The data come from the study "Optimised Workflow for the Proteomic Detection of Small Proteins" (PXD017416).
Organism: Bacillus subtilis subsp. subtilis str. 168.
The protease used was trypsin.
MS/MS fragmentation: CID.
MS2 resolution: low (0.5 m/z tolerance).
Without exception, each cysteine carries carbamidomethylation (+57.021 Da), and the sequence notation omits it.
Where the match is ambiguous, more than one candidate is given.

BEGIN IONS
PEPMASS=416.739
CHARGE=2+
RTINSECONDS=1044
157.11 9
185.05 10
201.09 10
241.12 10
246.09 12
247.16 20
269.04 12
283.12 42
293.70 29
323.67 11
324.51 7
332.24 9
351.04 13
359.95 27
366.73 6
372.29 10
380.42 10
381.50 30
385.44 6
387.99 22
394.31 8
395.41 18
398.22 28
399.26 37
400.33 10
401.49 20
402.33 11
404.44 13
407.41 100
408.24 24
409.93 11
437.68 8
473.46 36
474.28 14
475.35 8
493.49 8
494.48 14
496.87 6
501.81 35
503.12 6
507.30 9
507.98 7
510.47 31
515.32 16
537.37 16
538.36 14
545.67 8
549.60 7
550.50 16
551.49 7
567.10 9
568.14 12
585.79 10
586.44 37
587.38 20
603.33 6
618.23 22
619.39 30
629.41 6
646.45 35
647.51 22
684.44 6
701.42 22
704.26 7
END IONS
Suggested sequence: MDLIRGK
Probability correct: 95%
Modifications: none
Molecular formula: C35H65N11O10S
Calculated mass: 831.4637 Da
Matched intensity: 23%
Bond coverage: 4 of 6
Peptide ends: one end was not made by the enzyme
Stretches of unproven order: I4-R5, G6-K7
Labelled peaks:
247.16	b2
332.24	a3
407.41	p-H2O++
473.46	y4
474.28	y4 isotope
586.44	y5
629.41	b5
684.44	y6-NH3
701.42	y6